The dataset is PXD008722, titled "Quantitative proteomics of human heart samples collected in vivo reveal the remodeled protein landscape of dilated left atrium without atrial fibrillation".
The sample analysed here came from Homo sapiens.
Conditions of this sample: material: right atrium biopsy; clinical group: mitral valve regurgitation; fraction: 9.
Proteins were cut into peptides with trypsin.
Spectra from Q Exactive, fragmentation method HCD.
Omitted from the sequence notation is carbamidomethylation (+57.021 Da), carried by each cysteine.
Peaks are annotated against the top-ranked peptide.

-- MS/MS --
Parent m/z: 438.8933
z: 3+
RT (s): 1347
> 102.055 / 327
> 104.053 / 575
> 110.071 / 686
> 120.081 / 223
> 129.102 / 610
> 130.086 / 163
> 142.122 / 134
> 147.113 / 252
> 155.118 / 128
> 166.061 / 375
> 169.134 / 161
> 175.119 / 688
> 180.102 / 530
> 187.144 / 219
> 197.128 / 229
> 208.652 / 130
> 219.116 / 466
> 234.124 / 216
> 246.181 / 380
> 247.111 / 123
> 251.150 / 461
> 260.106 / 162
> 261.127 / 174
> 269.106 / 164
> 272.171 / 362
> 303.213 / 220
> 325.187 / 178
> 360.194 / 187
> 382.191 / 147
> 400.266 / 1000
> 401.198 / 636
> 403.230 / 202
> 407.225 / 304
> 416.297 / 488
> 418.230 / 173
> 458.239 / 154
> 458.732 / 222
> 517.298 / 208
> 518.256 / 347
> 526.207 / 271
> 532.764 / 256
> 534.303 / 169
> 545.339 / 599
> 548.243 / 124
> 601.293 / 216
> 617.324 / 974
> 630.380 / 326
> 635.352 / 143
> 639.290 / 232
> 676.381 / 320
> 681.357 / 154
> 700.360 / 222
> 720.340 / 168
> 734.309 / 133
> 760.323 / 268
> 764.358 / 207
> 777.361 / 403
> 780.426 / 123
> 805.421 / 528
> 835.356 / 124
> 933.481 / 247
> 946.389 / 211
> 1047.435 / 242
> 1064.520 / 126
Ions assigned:
mz,ion
102.055,imm(E)
104.053,imm(M)
110.071,imm(H)
175.119,y1
208.652,y3^2+
251.150,b2
303.213,y2
382.191,b3
401.198,y9^3+
416.297,y3
458.239,y7-18^2+
458.732,y7-17^2+
526.207,int. HMQE
532.764,y8^2+
545.339,y4
601.293,y9^2+
639.290,b5
676.381,y5
805.421,y6
933.481,y7
1064.520,y8
Top hit: IHMQEMELKR (prob. 0.99)
Elemental formula: C55H95N17O16S2; Precursor error: -0.3 ppm; Matched intensity: 39%; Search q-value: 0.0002; Source protein: RalBP1-associated Eps domain-containing protein 1 (REPS1, Q96D71); Location: 463-472; Protein's organism: Homo sapiens